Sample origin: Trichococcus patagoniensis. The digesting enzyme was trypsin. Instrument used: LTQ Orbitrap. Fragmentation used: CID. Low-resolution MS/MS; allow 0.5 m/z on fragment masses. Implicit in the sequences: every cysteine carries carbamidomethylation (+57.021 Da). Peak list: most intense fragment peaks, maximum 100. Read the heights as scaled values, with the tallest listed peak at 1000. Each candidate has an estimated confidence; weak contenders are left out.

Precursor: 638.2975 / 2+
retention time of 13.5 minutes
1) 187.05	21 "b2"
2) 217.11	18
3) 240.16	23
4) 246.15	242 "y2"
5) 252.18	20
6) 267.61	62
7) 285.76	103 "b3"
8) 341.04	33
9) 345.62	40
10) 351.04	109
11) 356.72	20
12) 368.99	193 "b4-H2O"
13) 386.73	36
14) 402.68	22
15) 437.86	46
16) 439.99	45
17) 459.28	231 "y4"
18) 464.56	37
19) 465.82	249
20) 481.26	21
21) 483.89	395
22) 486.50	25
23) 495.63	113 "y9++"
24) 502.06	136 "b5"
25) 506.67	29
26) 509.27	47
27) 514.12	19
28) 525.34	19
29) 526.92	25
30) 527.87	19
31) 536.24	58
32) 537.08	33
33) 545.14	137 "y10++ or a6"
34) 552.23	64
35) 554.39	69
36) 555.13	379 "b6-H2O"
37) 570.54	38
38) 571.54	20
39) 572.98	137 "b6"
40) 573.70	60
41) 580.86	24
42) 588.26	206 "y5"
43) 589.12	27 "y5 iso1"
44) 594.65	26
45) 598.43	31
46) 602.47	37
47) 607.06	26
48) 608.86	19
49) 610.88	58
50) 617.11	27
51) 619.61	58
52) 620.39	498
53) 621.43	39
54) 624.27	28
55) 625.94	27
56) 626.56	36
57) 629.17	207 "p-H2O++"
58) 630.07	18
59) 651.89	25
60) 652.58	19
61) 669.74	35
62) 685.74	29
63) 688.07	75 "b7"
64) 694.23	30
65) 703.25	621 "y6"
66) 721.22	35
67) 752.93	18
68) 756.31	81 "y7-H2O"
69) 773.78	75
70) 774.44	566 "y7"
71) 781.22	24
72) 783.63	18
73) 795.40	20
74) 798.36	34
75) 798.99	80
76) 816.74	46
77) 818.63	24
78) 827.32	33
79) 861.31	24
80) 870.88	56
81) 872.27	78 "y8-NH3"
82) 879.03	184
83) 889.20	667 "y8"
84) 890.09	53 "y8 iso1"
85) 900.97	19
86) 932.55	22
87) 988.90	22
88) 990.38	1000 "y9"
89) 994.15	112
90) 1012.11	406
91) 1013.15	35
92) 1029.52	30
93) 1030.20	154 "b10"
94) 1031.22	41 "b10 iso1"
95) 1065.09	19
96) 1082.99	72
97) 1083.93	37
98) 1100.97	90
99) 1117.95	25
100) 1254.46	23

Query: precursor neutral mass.
1274.580 Da. Working: subtract the proton mass 1.00728 from the m/z, then multiply by 2.

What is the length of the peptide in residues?
Residues: 12.

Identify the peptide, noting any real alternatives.
EGVTDADENVAR
Probability: 0.99

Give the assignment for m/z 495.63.
The m/z 495.63 peak is y9++, meaning the last 9 residues (TDADENVAR), charge 2+.

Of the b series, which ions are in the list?
b2, b3, b5, b6, b7 and b10.

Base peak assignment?
The ion y9 accounts for m/z 990.38: the last 9 residues (TDADENVAR), charge 1+.

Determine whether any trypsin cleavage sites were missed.
No missed cleavages.